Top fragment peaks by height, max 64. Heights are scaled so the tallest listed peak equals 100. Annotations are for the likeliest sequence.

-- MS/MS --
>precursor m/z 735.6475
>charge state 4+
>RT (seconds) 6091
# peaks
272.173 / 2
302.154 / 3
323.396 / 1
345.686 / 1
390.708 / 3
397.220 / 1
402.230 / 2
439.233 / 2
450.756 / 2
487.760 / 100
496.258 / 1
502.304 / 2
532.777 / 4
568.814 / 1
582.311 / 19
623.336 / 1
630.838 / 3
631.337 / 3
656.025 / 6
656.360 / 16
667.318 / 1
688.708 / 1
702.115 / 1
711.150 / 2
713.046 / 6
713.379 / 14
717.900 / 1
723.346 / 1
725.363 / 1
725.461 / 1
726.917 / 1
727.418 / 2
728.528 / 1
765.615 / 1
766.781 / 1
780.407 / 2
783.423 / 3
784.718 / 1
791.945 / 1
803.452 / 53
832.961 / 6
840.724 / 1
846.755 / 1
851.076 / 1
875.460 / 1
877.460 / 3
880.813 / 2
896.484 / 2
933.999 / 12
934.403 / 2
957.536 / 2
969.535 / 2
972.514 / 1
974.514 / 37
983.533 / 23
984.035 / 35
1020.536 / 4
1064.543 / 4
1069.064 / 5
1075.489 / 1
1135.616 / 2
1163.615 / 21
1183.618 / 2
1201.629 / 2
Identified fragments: {"780.407": "y7", "390.708": "y7++", "877.460": "y8 +P", "439.233": "y8++", "974.514": "y9 +P", "487.760": "y9++", "1020.536": "y20++", "1069.064": "y21++ +P", "302.154": "b3 +MGL", "496.258": "b5 +PP", "803.452": "b8 +PPI", "502.304": "internal PPPPI"}
Proposed peptide: MGLPPPPIPPPPPLSSSFGVPPPPPGIHY (0.90)
Molecular formula: C143H211N31O34S
Mass error: +5.2 ppm
Matched intensity: 48%
Backbone bonds with an ion: 7 of 28
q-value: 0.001
Protein: Cleavage and polyadenylation specificity factor subunit 7 (Cpsf7, Q8BTV2)
Location: 235-263
Organism: Mus musculus
Neutral mass: 2938.561 Da
Cleavage: one end was not made by the enzyme

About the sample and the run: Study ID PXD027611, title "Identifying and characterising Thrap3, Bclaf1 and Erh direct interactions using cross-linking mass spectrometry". In terms of species, the sample is from Mus musculus. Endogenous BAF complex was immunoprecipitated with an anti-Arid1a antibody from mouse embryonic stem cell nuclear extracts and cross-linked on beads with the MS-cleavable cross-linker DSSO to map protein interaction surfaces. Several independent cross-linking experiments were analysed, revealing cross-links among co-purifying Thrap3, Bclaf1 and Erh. The sample: strain: mouse embryonic stem cells; material: nuclear extract; treatment: DSSO cross-linking; extract: anti-ARID1A immunoprecipitation, high-pH reversed-phase fractionated. Digestion: trypsin. MS2 spectra: CID, acquired on Orbitrap Fusion Lumos.